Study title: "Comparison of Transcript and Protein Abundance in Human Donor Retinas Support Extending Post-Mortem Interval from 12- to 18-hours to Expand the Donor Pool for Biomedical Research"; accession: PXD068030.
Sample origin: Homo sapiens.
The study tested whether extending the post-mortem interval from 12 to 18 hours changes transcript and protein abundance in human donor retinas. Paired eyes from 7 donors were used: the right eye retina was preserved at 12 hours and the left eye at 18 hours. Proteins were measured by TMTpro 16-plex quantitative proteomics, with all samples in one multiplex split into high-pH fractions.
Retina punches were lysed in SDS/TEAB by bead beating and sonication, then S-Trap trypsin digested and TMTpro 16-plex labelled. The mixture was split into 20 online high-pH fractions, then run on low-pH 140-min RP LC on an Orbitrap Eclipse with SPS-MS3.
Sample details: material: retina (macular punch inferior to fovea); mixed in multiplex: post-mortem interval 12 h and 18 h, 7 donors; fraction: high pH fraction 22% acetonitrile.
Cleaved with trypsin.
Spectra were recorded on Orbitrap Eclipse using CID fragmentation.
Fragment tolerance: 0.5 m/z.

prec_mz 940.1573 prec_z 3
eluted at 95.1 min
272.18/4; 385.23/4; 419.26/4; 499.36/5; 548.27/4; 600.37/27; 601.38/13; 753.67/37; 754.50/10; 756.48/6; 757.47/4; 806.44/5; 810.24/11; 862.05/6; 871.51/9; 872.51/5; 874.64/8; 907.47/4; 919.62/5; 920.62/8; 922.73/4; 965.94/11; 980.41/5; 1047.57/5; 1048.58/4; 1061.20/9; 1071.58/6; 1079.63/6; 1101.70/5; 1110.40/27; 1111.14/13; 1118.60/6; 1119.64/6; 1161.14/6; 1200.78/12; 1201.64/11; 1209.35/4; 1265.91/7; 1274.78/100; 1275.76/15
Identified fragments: 272.18 -> y2; 385.23 -> y3; 499.36 -> y4; 600.37 -> y5; 756.48 -> y7; 871.51 -> y8; 1071.58 -> y10; 1200.78 -> y11; 806.44 -> b4; 919.62 -> b5; 1047.57 -> b6; 1118.60 -> b7; 753.67 -> b11^2; 810.24 -> b12^2; 874.64 -> b13^2; 1110.40 -> b18^2; 965.94 -> b15-H2O^2 or b15-NH3^2; 601.38 -> y5 isotope; 872.51 -> y8 isotope; 1048.58 -> b6 isotope; 1119.64 -> b7 isotope; 1201.64 -> y11 isotope
Top candidate: (+304.21)-C(+57.02)LEVLQASDNAIESLDGVTNLPR
Probability: 0.99
PTMs: a TMTpro tag on the N-terminus and carbamidomethylation on C1
Precursor error: -0.1 ppm
Bond coverage: 13 of 22
Neutral mass: 2817.450 Da